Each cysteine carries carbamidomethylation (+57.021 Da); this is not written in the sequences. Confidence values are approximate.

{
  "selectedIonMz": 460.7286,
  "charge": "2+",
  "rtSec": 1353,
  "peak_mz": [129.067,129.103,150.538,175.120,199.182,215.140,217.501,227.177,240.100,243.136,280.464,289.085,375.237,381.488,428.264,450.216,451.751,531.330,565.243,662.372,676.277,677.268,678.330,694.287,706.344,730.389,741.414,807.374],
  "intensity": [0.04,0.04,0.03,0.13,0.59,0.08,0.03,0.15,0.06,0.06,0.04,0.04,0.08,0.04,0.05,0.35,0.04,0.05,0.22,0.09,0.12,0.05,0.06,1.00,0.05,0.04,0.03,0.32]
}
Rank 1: IIEDGSMR (99%)
Formula: C37H65N11O14S; Monoisotopic mass: 919.4433 Da; Explained intensity: 79%; Backbone bonds with an ion: 5 of 7; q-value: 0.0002; Protein match: non-specific serine/threonine protein kinase (LOC113492874, A0A7E5VDN2); Observed mass: 919.443 Da; Stretches of unproven order: G5-M7
Peak annotations: 175.120 is y(1) | 199.182 is a(2) | 215.140 is int. IE-CO | 227.177 is b(2) | 243.136 is int. IE | 450.216 is y(4) | 565.243 is y(5) | 676.277 is y(6)-H2O | 677.268 is y(6)-NH3 | 694.287 is y(6) | 807.374 is y(7)

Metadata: Sampled organism(s): Trichoplusia ni. Recorded for this sample: strain: High Five cells; material: purified recombinant human UBR4/KCMF1/CALM1 complex with copurified insect proteins; extract: HisTrap affinity and size-exclusion purification. The protein sample was treated with trypsin for digestion. Setup: Orbitrap Exploris 480, HCD.